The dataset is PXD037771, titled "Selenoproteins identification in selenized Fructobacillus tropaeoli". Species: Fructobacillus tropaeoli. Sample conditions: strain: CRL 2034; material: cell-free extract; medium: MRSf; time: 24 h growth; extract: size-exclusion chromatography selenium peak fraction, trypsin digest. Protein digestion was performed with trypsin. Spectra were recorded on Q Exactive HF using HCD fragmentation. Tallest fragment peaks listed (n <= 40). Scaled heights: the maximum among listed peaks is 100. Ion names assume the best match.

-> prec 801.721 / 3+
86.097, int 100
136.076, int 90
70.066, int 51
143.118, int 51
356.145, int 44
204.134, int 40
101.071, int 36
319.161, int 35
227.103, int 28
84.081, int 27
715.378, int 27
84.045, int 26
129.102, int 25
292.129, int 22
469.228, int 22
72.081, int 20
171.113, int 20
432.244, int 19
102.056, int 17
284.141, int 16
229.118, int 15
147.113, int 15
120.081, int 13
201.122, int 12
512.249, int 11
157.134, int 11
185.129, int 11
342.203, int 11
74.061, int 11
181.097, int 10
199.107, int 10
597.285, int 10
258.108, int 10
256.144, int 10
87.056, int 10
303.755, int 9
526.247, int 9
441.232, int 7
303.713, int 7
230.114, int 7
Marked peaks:
- 147.113: y(1)
- 74.061: y(1)^2
- 204.134: y(2)
- 319.161: y(3)
- 432.244: y(4)
- 715.378: y(6)
- 171.113: b(2)
- 526.247: b(5)
- 129.102: y(1)-18
- 143.118: a(2)
- 181.097: internal TP-18
- 199.107: internal TP
- 201.122: internal LD-28
- 227.103: internal PE
- 229.118: internal LD
- 230.114: internal QT
- 256.144: internal PW-28
- 258.108: internal QE
- 284.141: internal PW
- 292.129: internal YQ
- 356.145: internal PEE
- 469.228: internal LPEE
- 512.249: internal PWLD
- 597.285: internal PEEIQ
- 70.066: imm P
- 84.045: imm E-18
- 84.081: imm K-17
- 86.097: imm L/I
- 87.056: imm N
- 101.071: imm Q
- 102.056: imm E
- 136.076: imm Y
Rank 1: GLPEEIQTAYQENGGTPWLDGK [90%]
PTMs: none; Intensity explained: 90%; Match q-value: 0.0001; Measured neutral mass: 2402.141 Da; Order not fixed by the main ion series: G1-L2, P3-E5, I6-T16, P17-W18